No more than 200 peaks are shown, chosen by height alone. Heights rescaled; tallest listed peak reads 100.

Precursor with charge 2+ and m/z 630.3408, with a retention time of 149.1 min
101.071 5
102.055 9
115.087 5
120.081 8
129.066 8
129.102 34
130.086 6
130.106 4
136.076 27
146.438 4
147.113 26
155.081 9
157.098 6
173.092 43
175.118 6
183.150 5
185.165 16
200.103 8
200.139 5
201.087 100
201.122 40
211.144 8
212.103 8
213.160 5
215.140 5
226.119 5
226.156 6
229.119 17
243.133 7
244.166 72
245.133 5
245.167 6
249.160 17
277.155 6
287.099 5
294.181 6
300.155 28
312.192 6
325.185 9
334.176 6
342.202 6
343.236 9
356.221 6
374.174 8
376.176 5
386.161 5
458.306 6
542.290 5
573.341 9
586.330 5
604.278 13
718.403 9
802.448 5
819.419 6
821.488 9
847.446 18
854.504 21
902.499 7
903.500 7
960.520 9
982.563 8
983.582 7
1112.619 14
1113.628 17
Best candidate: AEVLELMMVPK
Posterior probability: 99%
Mods: none; Molecular formula: C56H98N12O16S2; Calculated monoisotopic mass: 1258.6665 Da; Precursor mass error: +0.4 ppm; Bonds covered: 7 of 10; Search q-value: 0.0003; Neutral mass: 1258.667 Da; Order not shown by the fragments: A1-E2, L6-M8
Peak identities:
| m/z | ion |
|---|---|
| 201.087 | b2 |
| 244.166 | y2 |
| 173.092 | a2 |
| 201.122 | EV-28 internal |
| 129.102 | y1-18 |
| 300.155 | b3 |
| 147.113 | y1 |
| 847.446 | y7 |
| 229.119 | EV internal |
| 185.165 | VL-28 internal |
| 102.055 | immonium E |
| 718.403 | y6 |
| 960.520 | y8 |
| 343.236 | y3 |
| 374.174 | ELM internal |
| 243.133 | LE internal |
| 130.086 | y1-17 |
| 356.221 | LEL internal |
| 226.156 | y2-18 |
| 342.202 | EVL internal |
| 245.167 | y2 isotope |
| 215.140 | LE-28 internal |
| 245.133 | LM internal |
| 542.290 | b5 |
| 213.160 | VL internal |
| 130.106 | y1-18 isotope |

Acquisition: The protein sample was treated with trypsin for digestion. MS instrument: Q Exactive.